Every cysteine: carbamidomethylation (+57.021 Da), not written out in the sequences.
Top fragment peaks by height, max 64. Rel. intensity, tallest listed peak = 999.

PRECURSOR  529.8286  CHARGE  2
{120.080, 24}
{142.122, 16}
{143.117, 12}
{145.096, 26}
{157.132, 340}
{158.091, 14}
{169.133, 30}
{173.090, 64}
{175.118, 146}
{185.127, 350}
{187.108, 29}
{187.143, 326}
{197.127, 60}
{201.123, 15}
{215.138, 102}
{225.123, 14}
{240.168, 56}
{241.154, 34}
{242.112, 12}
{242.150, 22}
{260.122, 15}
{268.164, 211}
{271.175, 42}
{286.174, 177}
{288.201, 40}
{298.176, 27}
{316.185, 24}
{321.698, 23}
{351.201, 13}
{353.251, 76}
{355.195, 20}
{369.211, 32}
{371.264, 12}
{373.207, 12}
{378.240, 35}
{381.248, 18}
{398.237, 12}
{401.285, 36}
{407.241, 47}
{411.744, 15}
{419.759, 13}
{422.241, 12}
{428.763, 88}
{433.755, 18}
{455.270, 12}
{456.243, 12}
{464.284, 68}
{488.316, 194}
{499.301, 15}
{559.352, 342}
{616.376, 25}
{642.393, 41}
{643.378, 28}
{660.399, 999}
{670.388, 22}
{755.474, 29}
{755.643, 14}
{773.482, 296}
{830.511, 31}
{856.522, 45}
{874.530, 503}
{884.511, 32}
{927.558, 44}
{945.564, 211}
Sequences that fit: {"LATLTASILR": 0.99}
PTMs: none | Molecular formula: C47H87N13O14 | Precursor error: -6.5 ppm | Share of listed intensity explained: 88% | Bonds covered: 9 of 9 | Stretches of unproven order: none
Identified fragments: 145.10 is int. AT-CO, 157.13 is a2, 158.09 is y1-NH3, 173.09 is int. AT, 175.12 is y1, 185.13 is b2, 187.14 is int. TL-CO, 197.13 is int. TL-H2O, 201.12 is int. SI, 215.14 is int. TL, 242.11 is int. TAS-H2O, 260.12 is int. TAS, 268.16 is b3-H2O, 271.18 is y2-NH3, 286.17 is b3, 288.20 is y2, 298.18 is int. TLT-H2O, 316.19 is int. TLT, 321.70 is y6-H2O²⁺, 373.21 is int. LTAS, 378.24 is y7-H2O²⁺, 381.25 is b4-H2O, 401.29 is y3, 428.76 is y8-H2O²⁺, 464.28 is y9-H2O²⁺, 488.32 is y4, 559.35 is y5, 642.39 is y6-H2O, 643.38 is y6-NH3, 660.40 is y6, 755.47 is y7-H2O, 773.48 is y7, 856.52 is y8-H2O, 874.53 is y8, 927.56 is y9-H2O, 945.56 is y9

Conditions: The enzyme used for digestion was trypsin. Acquisition: HCD on Orbitrap Exploris 480.